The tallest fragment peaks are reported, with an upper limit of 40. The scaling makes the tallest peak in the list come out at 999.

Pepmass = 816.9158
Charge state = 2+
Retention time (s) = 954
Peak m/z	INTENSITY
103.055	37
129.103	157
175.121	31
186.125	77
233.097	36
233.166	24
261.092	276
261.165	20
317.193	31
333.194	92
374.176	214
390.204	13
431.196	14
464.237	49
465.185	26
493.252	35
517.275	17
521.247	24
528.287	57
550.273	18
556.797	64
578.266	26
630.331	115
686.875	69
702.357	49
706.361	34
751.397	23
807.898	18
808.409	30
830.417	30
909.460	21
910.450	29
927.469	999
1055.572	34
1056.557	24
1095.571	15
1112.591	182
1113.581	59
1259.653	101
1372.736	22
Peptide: MEIFGKPQGQAEAAR
ID confidence: 99%
Theoretical neutral mass: 1631.8090 Da | Bonds covered: 11 of 14 | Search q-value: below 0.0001 | Protein: Iron-sulfur cluster carrier protein (DEACI_1800, A0A8S0XWN6) | Residues: 216-230 | Taxon: Acididesulfobacillus acetoxydans | Stretches of unproven order: G9-Q10, A11-E12
Ion assignments: 927.47 (y9), 261.09 (b2), 374.18 (b3), 1112.59 (y11), 630.33 (y12(2+)), 1259.65 (y12), 333.19 (int FGK), 186.13 (int GK), 686.88 (y13(2+)), 556.80 (y11(2+)), 528.29 (y10(2+)), 702.36 (y7), 464.24 (y9(2+)), 233.10 (a2), 493.25 (a4), 706.36 (b6), 1055.57 (y10), 175.12 (y1), 317.19 (y3), 808.41 (precursor-NH3(2+)), 830.42 (y8), 910.45 (y9-NH3), 578.27 (b5), 521.25 (b4), 751.40 (y14(2+)), 1372.74 (y13), 909.46 (y9-H2O), 550.27 (b10-NH3(2+)), 517.28 (y5), 1095.57 (y11-NH3), 390.20 (int EIF)

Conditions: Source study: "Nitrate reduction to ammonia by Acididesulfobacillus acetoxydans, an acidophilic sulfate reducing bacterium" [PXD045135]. Derived from Acididesulfobacillus acetoxydans. Conditions of this sample: strain: DSM 29876; material: cells; medium: anoxic basal medium with glycerol and yeast extract; time: mid-exponential phase; treatment: nitrate as electron acceptor (20 mM nitrate). Protein digestion was performed with trypsin. Setup: Orbitrap Exploris 480, HCD.